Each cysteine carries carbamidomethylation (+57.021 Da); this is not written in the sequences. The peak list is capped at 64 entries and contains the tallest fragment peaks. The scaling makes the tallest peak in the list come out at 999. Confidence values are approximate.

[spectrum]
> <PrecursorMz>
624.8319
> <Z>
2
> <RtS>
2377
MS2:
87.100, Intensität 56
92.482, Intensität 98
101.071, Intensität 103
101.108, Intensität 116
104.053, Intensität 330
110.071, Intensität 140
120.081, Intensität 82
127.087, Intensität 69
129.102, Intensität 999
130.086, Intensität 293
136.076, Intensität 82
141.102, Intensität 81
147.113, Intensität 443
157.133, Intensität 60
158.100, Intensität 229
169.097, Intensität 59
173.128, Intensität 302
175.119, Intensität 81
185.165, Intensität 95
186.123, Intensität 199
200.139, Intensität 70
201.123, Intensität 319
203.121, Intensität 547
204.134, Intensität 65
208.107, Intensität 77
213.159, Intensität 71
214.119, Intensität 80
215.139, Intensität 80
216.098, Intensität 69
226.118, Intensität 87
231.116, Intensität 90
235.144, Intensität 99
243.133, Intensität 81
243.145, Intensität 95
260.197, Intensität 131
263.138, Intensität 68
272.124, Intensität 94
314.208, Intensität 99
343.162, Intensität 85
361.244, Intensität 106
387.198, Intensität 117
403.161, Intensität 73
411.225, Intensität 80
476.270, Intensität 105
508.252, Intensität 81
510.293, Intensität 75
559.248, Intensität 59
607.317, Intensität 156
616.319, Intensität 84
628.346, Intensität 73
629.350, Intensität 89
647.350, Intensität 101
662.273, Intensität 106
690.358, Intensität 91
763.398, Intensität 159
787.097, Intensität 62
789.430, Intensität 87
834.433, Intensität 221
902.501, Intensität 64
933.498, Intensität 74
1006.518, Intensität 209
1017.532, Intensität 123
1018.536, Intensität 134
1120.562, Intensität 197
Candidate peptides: {"KNSGVTWDTLK": 0.99}
Mods: none
Precursor error: -1.4 ppm
Matched intensity: 36%
Bonds covered: 8 of 10
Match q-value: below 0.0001
Peak identities:
129.102,y1-H2O
147.113,y1
130.086,y1-NH3
1006.518,y9
1120.562,y10
763.398,y6
260.197,y2
387.198,b4
101.108,a1
361.244,y3
476.270,y4
243.145,b2
226.118,b2-NH3
616.319,precursor-NH3 2+
403.161,internal-TWD

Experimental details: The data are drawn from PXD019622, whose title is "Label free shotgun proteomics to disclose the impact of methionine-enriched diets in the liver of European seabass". The sample under study is from Dicentrarchus labrax. Sample conditions: material: liver; time: 85 days of feeding. Enzyme used for proteolysis: trypsin. Acquisition was done on Q Exactive.